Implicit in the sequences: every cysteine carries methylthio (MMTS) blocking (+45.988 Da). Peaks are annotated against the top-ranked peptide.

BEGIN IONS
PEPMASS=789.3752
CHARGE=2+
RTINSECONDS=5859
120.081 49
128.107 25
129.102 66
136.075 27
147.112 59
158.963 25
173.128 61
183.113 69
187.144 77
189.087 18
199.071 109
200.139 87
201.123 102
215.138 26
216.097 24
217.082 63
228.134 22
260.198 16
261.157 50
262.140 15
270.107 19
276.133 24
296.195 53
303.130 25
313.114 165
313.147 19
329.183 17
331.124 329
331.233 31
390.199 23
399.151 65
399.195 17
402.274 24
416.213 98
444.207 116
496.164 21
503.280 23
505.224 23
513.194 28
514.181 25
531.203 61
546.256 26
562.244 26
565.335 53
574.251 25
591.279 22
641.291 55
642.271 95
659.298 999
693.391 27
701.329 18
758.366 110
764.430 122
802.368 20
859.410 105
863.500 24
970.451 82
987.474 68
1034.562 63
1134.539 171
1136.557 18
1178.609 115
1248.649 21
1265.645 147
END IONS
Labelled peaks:
F immonium 120.081
y1-H2O 129.102
y1 147.112
int TV-CO 173.128
int TV-H2O 183.113
a2 189.087
b2-H2O 199.071
int NI-CO 200.139
int TV 201.123
int TN 216.097
b2 217.082
int NI 228.134
y2 261.157
int PGD 270.107
int FQ 276.133
a3 303.130
b3-H2O 313.114
int TNI 329.183
b3 331.124
y3 390.199
int PGDE 399.151
a4 416.213
b4 444.207
y4 505.224
int PGDEN 513.194
y5 562.244
b5-NH3 574.251
b5 591.279
y6-H2O 641.291
y6-NH3 642.271
y6 659.298
b6-H2O 701.329
y7 758.366
b7-H2O 802.368
y8 859.410
y9-NH3 970.451
y9 987.474
y10 1134.539
Best candidate: DTNIFQTVPGDENK
Reliability: 99%
Modifications: none
Precursor mass error: -0.7 ppm
Explained intensity: 76%
Protein: ATP-dependent permease PDR12 (PDR12, Q02785)
Precursor neutral mass: 1576.736 Da

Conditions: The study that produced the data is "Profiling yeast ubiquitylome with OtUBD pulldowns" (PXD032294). The sample material stems from Saccharomyces cerevisiae. Proteins were proteolysed with trypsin. Acquisition instrument: Q Exactive.